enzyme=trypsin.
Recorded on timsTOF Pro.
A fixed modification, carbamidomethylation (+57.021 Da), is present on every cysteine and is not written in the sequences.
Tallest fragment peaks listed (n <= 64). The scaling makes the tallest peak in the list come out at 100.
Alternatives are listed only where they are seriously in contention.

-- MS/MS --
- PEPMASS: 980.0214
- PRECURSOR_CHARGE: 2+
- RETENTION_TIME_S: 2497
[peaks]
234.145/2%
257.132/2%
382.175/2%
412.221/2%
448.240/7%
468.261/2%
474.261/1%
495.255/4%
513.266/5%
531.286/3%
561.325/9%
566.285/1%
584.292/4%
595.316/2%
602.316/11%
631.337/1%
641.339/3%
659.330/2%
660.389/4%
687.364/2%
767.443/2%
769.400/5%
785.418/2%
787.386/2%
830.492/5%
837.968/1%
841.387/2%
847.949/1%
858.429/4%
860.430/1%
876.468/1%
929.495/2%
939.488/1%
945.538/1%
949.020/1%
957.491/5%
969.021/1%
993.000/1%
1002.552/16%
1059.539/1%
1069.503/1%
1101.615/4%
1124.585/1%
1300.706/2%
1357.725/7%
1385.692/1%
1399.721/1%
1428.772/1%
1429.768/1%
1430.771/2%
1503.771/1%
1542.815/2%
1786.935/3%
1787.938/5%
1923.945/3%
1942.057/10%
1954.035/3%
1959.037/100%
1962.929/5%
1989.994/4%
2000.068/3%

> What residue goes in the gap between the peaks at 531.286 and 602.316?
The separation is 71.030, consistent with alanine (A) at residue mass 71.037.

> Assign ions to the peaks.
mz,ion
234.145,y2 +SK
448.240,y4 +DV
561.325,y5 +I
660.389,y6 +V
830.492,y8 +GL
945.538,y9 +D
1002.552,y10 +G
1101.615,y11 +V
1300.706,y13 +QA
1357.725,y14 +G
1428.772,y15 +A
1786.935,y19
929.495,y20²⁺ +A
531.286,b6
602.316,b7 +A
659.330,b8 +G
787.386,b9 +Q
858.429,b10 +A
957.491,b11 +V
513.266,b6-H2O
939.488,b11-H2O
631.337,a8
1959.037,prec
1429.768,y15 M+1
1430.771,y15 M+2
1787.938,y19 M+1

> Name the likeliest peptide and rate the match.
TAGTSLAGQAVGDGLVIDVSK
Assignment confidence: 99%

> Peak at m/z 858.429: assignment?
m/z: 858.429 | Ion: b10 | Description: the first 10 residues (TAGTSLAGQA), charge 1+

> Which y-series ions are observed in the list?
y2, y4, y5, y6, y8, y9, y10, y11, y13, y14, y15, y19 and y20.

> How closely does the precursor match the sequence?
The theoretical value, m/z 980.0233, yields a relative error of -1.9 ppm.

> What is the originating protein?
FAD-binding oxidoreductase (SAMN05444388_106133, A0A1M5Q1C7), residues 69 to 89.